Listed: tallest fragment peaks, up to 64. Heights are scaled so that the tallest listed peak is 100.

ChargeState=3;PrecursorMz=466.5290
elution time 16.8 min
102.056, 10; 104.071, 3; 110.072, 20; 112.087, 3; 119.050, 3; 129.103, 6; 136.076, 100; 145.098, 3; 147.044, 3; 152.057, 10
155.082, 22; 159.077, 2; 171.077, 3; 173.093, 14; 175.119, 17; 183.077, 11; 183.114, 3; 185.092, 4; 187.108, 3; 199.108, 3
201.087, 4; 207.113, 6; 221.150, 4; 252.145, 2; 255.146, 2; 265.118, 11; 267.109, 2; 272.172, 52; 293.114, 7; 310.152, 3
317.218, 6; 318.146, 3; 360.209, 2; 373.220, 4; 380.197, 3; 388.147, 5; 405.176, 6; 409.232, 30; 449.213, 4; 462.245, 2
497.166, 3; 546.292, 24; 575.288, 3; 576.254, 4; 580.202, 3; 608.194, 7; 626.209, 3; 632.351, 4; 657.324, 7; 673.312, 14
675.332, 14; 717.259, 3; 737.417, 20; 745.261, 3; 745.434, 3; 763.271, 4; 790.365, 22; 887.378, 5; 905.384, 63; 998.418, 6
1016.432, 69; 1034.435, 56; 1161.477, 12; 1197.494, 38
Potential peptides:
#1 EAYEDDEHHPR [0.99]
Mods: none
Formula: C58H80N18O23
Backbone bonds with an ion: 9 of 10
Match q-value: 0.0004
Source protein: DnaJ homolog subfamily A member 1 (DNAJA1, P31689)
Neutral mass: 1396.565 Da
Residues whose order the peaks leave open: E1-A2
Ions assigned: 102.056 -> a1+; 110.072 -> imm H; 112.087 -> imm R-NH3; 136.076 -> imm Y; 173.093 -> a2+; 175.119 -> y1+; 183.077 -> b2-H2O+; 201.087 -> b2+; 255.146 -> y2-NH3+; 265.118 -> int YE-CO; 267.109 -> int EH; 272.172 -> y2+; 293.114 -> int YE; 409.232 -> y3+; 497.166 -> int DDEH; 546.292 -> y4+; 657.324 -> y5-H2O+; 675.332 -> y5+; 790.365 -> y6+; 887.378 -> y7-H2O+; 905.384 -> y7+; 1016.432 -> y8-H2O+; 1034.435 -> y8+; 1197.494 -> y9+

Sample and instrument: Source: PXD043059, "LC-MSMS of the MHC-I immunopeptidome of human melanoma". Source organism: Homo sapiens. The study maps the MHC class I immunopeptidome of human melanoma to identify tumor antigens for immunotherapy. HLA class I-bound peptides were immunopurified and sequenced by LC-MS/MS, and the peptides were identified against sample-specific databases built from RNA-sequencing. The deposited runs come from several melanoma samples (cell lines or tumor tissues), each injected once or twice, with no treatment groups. Experimental condition: extract: MHC class I immunoprecipitated peptides. These are peptides measured without any protease digest. Measured on orbitrap.